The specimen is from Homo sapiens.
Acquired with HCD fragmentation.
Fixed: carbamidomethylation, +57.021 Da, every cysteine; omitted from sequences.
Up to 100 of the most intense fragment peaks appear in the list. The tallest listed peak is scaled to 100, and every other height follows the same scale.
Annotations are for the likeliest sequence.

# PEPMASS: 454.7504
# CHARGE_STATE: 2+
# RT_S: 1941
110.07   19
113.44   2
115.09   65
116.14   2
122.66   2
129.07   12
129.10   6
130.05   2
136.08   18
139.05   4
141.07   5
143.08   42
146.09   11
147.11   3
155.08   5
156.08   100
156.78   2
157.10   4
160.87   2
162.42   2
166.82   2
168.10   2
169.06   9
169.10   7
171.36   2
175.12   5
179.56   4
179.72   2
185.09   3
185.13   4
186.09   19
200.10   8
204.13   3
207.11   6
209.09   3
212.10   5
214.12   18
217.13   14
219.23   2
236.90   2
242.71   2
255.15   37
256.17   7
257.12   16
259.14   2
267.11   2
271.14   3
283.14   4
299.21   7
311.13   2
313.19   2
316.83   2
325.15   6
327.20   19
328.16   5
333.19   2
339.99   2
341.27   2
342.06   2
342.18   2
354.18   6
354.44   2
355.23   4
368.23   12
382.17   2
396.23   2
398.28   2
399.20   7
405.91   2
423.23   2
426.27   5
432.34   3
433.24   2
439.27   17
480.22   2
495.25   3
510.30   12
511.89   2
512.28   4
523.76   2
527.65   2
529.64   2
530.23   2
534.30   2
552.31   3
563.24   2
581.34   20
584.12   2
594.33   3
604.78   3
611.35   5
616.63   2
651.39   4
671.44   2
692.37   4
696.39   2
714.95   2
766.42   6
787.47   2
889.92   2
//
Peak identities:
156.08: y1 +H
255.15: y2 +V
368.23: y3 +L
439.27: y4 +A
510.30: y5 +A
581.34: y6 +A
766.42: y8 +GQ
143.08: b2 +AA
200.10: b3 +G
328.16: b4 +Q
399.20: b5 +A
692.37: y7-17
311.13: b4-17
382.17: b5-17
115.09: a2
129.07: internal-AG
185.13: internal-AL
186.09: internal-GQ
214.12: internal-AAA
256.17: internal-AAL
257.12: internal-AGQ
271.14: internal-QAA
327.20: internal-AAAL
342.18: internal-QAAA
355.23: internal-AALV
110.07: imm H
Possible sequences:
1) AAGQAAALVH 99%
PTMs: none | Error: -1.4 ppm | From protein: Aldehyde oxidase (AOX1, Q06278) | Protein positions: 1022-1031 | Organism: Homo sapiens